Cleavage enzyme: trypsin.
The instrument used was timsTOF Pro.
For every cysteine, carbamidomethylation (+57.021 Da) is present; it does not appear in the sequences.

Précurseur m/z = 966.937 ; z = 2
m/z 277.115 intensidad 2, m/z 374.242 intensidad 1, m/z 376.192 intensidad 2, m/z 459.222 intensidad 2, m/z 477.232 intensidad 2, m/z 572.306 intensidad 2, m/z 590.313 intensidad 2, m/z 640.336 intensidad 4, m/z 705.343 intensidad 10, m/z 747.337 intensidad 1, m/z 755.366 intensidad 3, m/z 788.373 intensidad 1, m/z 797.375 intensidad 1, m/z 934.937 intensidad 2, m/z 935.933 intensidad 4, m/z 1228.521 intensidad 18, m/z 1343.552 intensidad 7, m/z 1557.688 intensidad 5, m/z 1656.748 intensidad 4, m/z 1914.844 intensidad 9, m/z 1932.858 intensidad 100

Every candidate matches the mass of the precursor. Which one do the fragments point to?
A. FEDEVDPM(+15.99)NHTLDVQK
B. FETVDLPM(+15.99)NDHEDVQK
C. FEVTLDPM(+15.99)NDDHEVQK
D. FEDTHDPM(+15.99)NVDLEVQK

C

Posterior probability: 0.99
Fragment assignments:
  374.24 y3
  640.34 y5
  755.37 y6
  1228.52 y10
  1343.55 y11
  1557.69 y13
  1656.75 y14
  277.12 b2
  376.19 b3
  477.23 b4
  590.31 b5
  705.34 b6
  459.22 b4-H2O
  572.31 b5-H2O
  934.94 prec-CH4SO(2+)
  1932.86 prec